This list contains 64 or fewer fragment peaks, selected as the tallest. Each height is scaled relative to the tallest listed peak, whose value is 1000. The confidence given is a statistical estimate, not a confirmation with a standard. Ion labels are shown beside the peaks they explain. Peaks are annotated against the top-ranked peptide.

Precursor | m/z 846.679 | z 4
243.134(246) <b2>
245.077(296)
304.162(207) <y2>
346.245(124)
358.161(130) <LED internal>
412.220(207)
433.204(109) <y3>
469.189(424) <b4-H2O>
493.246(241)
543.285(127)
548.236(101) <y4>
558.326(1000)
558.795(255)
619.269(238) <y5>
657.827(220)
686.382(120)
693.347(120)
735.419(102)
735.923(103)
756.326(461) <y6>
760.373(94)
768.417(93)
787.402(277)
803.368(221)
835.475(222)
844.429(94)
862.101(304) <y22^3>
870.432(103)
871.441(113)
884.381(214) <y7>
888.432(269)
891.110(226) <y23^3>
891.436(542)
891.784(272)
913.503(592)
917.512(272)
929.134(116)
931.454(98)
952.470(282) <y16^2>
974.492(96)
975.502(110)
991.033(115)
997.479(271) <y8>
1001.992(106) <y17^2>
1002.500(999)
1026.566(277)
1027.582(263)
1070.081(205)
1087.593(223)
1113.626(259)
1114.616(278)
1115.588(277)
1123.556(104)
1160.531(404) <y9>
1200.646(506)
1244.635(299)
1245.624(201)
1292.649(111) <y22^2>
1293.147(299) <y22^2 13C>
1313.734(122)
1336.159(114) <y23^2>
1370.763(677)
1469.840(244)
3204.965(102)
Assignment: ELEDLLSPLEELVKEQSGTIYLQHADEER
Est. probability: 0.90
Mods: none; Molecular formula: C147H235N37O54; Theoretical neutral mass: 3382.6780 Da; Explained intensity: 27%; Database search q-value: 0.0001; Order taken from the database: E1-L2, E3-L6, P8-L12, K14-I20, E28-R29

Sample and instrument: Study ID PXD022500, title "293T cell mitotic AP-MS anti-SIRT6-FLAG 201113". The sample was taken from Homo sapiens. Sample details: strain: HEK293T; material: cells; treatment: paclitaxel (mitotic arrest); time: mitosis; medium: DMEM with 10% fetal bovine serum; extract: anti-FLAG immunoprecipitation, in-gel digest. Proteins were cut into peptides with trypsin. Acquisition details: instrument Q Exactive HF, fragmentation HCD.